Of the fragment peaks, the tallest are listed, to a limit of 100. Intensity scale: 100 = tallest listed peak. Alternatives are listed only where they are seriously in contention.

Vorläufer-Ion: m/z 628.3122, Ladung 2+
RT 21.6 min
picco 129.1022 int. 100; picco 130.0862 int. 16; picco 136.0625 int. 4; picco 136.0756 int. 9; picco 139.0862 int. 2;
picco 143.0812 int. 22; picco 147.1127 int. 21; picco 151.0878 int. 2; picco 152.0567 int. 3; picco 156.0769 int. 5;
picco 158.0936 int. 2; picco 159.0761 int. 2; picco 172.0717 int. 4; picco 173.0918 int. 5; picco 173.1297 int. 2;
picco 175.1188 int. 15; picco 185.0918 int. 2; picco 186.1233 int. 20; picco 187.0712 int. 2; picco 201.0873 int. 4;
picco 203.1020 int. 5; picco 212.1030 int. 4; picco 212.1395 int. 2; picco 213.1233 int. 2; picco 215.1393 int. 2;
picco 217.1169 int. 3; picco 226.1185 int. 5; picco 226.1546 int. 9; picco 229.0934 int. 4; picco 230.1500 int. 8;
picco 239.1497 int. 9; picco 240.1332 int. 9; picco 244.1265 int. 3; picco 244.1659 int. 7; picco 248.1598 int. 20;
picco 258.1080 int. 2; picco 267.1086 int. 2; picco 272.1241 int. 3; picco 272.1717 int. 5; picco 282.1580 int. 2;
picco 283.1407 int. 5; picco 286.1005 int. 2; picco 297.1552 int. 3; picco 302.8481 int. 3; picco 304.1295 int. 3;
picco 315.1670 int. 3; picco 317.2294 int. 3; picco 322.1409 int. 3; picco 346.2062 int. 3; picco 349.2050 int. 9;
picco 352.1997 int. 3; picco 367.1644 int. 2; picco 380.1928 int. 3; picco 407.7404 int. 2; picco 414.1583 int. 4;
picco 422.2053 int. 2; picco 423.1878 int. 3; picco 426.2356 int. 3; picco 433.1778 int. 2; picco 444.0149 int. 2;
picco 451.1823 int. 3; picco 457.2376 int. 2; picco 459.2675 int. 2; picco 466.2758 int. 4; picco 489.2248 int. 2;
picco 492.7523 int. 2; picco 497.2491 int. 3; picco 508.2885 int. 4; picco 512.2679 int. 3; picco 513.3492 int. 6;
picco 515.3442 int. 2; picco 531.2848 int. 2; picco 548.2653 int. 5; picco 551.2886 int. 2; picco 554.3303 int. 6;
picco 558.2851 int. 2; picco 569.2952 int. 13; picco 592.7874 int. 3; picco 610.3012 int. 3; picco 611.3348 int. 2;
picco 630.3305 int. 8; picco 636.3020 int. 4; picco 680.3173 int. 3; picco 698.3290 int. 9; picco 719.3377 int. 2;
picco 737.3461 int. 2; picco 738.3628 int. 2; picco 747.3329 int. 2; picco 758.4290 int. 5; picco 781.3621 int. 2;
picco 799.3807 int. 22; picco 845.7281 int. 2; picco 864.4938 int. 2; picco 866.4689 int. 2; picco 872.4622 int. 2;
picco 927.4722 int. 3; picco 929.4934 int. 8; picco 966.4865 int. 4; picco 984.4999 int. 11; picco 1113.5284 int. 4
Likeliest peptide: AAEGKTEGYTTK
Match probability: 99%
Modified residues: none | Precursor mass error: +0.5 ppm | Intensity explained: 55% | Cleavages seen: 11 of 11 | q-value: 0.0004 | Specificity: one end was not made by the enzyme
Explained peaks: 129.1022 [y1-18]; 130.0862 [y1-17]; 136.0756 [imm. Y]; 143.0812 [b2]; 147.1127 [y1]; 230.1500 [y2-18]; 244.1265 [a3]; 248.1598 [y2]; 258.1080 [internal AEG]; 272.1241 [b3]; 297.1552 [internal EGK-18]; 304.1295 [internal GYT-18]; 315.1670 [internal EGK]; 322.1409 [internal GYT]; 349.2050 [y3]; 423.1878 [internal GYTT]; 451.1823 [internal TEGY]; 457.2376 [b5]; 492.7523 [y9^2+]; 512.2679 [y4]; 548.2653 [y10-18^2+]; 551.2886 [y5-18]; 558.2851 [b6]; 569.2952 [y5]; 592.7874 [y11^2+]; 680.3173 [y6-18]; 698.3290 [y6]; 781.3621 [y7-18]; 799.3807 [y7]; 927.4722 [y8]; 966.4865 [y9-18]; 984.4999 [y9]; 1113.5284 [y10]

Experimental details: Experimental condition: material: conidial surface peptides (trypsin shaving); medium: potato dextrose agar. enzyme=trypsin. The experiment used Q Exactive HF as its mass spectrometer.